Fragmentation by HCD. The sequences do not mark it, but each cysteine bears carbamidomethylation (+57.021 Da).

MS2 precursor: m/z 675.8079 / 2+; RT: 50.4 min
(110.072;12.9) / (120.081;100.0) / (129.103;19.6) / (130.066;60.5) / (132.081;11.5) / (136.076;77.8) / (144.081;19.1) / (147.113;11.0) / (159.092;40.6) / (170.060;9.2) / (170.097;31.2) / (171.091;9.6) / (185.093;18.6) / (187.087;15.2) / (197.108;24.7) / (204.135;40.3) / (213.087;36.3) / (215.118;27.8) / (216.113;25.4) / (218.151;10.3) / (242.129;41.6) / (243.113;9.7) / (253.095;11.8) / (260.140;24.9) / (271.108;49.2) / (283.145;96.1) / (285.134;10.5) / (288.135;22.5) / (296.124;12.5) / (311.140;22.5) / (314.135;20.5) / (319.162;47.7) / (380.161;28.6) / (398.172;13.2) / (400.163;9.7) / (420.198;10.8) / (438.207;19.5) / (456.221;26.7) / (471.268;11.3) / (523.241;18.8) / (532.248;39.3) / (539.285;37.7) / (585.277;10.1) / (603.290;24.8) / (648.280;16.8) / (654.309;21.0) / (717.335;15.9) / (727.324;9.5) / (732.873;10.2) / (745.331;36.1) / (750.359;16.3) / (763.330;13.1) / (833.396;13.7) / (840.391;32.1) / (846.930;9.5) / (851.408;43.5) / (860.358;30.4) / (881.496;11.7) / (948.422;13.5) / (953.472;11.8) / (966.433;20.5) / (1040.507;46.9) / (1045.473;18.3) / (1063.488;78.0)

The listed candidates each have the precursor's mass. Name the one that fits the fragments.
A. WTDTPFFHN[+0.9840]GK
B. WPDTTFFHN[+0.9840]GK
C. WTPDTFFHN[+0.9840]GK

WTPDTFFHN[+0.9840]GK, candidate C. Matched ions (b and y): 9 for A, 7 for B and 11 for C.

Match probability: 99%
Labelled peaks: 110.072 immonium H; 120.081 immonium F; 129.103 y1-H2O; 147.113 y1; 159.092 immonium W; 204.135 y2; 260.140 a2; 288.135 b2; 296.124 int TPD-H2O; 314.135 int TPD; 319.162 y3; 400.163 int FHN[+0.9840]; 456.221 y4; 523.241 y9-H2O^2; 532.248 y9^2; 603.290 y5; 745.331 int PDTFFH; 750.359 y6; 833.396 y7-H2O; 851.408 y7; 948.422 y8-H2O; 966.433 y8; 1045.473 y9-H2O; 1063.488 y9